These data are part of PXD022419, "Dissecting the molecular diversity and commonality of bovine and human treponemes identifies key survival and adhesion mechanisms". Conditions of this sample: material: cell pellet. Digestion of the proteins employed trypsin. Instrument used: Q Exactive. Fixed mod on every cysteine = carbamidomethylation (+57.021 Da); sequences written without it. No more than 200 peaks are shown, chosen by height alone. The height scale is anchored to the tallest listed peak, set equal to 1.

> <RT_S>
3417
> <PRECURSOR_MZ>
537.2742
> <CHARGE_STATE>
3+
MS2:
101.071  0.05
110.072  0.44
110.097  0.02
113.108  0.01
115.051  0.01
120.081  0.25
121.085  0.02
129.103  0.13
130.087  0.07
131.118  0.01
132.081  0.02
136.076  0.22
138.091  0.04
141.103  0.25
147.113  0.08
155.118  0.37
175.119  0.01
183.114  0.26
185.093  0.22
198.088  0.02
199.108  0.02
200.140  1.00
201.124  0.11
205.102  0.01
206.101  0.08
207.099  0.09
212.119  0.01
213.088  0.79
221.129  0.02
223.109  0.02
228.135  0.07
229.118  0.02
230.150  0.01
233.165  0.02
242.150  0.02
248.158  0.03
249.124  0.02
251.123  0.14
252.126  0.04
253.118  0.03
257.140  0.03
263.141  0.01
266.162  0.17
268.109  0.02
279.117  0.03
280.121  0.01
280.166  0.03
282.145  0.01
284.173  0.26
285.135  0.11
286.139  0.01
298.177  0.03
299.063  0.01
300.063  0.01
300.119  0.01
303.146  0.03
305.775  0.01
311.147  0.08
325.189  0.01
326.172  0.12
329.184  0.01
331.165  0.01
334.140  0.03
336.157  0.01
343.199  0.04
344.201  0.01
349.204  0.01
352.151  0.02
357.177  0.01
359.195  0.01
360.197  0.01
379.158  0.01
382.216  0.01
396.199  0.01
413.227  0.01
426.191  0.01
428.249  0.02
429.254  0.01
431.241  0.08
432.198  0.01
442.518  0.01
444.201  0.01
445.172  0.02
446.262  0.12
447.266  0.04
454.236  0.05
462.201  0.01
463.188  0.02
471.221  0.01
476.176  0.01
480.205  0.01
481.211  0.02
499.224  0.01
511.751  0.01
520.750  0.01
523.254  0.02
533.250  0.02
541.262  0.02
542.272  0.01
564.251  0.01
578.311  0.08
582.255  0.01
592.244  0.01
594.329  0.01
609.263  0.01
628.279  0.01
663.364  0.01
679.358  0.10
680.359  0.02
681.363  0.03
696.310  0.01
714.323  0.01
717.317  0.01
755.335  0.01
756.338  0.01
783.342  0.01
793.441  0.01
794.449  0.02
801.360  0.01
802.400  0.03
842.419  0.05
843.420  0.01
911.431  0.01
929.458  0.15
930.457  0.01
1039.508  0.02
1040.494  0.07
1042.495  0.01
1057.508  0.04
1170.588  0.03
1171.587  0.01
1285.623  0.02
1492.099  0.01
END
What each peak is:
- y1, 147.113
- y2, 284.173
- y3, 431.241
- y4, 578.311
- y5, 679.358
- y6, 842.419
- y7, 929.458
- y8, 1057.508
- y9, 1170.588
- y10, 1285.623
- b2, 228.135
- b3, 325.189
- b6, 681.363
- y1-H2O, 129.103
- y1-NH3, 130.087
- y2-H2O, 266.162
- y7-H2O, 911.431
- y8-H2O, 1039.508
- y8-NH3, 1040.494
- y8-NH3++, 520.750
- a2, 200.140
- PD-CO internal, 185.093
- DI-CO internal, 201.124
- PD internal, 213.088
- TF-CO internal, 221.129
- DI internal, 229.118
- IQ internal, 242.150
- TF internal, 249.124
- FH-CO internal, 257.140
- FH internal, 285.135
- IPD internal, 326.172
- IQS internal, 329.184
- SYT-H2O internal, 334.140
- SYT internal, 352.151
- DIQ internal, 357.177
- SYTF internal, 499.224
- TFFH internal, 533.250
- PDIQS internal, 541.262
- immonium Q, 101.071
- immonium H, 110.072
- immonium F, 120.081
- immonium Y, 136.076
- immonium F isotope, 121.085
- FH internal isotope, 286.139
- y5 isotope, 680.359
- y6 isotope, 843.420
- y7 isotope, 930.457
- y9 isotope, 1171.587
Proposed peptide: NIPDIQSYTFFHK
Assignment confidence: very high
Modifications: none; Share of listed intensity explained: 67%; Cleavages seen: 11 of 12; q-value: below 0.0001; Protein match: Asparagine synthetase domain-containing protein (FUT82_08570, A0A0B7GPN4); Protein positions: 248-260; Residues the ladder does not order: N1-I2